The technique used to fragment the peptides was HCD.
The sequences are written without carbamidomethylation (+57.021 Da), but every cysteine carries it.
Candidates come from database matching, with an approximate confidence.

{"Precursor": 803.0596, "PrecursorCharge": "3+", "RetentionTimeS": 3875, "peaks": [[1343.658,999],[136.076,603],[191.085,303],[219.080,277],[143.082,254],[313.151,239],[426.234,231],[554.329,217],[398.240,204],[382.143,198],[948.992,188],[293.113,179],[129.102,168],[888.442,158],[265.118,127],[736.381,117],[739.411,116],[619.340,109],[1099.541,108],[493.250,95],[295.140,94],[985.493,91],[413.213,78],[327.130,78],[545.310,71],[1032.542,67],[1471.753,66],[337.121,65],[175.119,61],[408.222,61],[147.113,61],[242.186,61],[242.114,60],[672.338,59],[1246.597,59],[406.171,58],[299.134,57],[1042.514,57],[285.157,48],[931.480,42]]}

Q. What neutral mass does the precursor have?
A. The calculation (m/z − 1.00728) × 3 returns 2406.157 Da.

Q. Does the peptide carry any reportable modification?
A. Modifications to report: none.

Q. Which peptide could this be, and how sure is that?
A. SMYEPGSALKPFGGPPGDELTTR
How sure: confident, 99%
Runners-up: none in contention

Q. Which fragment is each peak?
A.
175.119,y1
619.340,y5
888.442,y8
985.493,y9
493.250,y9 2+
1042.514,y10
1099.541,y11
1246.597,y12
1343.658,y13
672.338,y13 2+
1471.753,y14
736.381,y14 2+
948.992,y19 2+
219.080,b2
382.143,b3
191.085,a2
242.114,int(PGS)
242.186,int(LK)
265.118,int(YE-CO)
293.113,int(YE)
313.151,int(PGSA)
426.234,int(PGSAL)
554.329,int(PGSALK)
136.076,imm. Y

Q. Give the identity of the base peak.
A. The ion observed at m/z 1343.658 is y13. It represents the last 13 residues (PFGGPPGDELTTR), charge 1+.

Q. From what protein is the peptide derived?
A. ARF GTPase-activating protein GIT1 (GIT1, Q9Y2X7), residues 508 to 530.

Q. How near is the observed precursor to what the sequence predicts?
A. The theoretical value, m/z 803.0581, yields a relative error of +1.8 ppm.